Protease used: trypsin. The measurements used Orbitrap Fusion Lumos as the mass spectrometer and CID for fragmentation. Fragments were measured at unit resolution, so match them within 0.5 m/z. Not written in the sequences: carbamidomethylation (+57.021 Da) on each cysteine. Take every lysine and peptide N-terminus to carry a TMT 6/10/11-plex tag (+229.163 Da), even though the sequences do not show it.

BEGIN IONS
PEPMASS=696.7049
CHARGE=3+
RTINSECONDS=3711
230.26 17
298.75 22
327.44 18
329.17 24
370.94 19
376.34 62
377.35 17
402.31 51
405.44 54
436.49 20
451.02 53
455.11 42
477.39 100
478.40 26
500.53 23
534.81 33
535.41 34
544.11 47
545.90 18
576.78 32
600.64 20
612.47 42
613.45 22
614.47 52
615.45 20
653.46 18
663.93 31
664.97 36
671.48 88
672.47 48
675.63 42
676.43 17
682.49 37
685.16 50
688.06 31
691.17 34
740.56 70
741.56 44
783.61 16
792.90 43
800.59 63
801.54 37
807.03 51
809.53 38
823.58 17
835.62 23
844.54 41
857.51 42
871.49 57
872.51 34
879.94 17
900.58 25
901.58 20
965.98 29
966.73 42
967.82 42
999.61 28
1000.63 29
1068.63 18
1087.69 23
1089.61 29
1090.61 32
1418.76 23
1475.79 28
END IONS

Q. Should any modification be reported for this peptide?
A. No reportable modification.

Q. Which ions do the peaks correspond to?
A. 370.94 = b5++; 376.34 = y1; 377.35 = y1 iso1; 402.31 = b2; 436.49 = y6++; 477.39 = y2; 478.40 = y2 iso1; 500.53 = b7++; 534.81 = b8-H2O++; 544.11 = b8++; 600.64 = b9-H2O++; 612.47 = b4; 613.45 = b4 iso1; 614.47 = y3; 615.45 = y3 iso1; 653.46 = y4-H2O; 671.48 = y4; 672.47 = y4 iso1; 740.56 = b5; 741.56 = b5 iso1; 800.59 = y5; 801.54 = y5 iso1; 871.49 = y6; 872.51 = y6 iso1; 879.94 = y14++; 900.58 = b6; 999.61 = b7; 1068.63 = b8-H2O; 1089.61 = y8

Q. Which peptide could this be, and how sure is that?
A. TAPLQCVSMAEGHTK (0.99)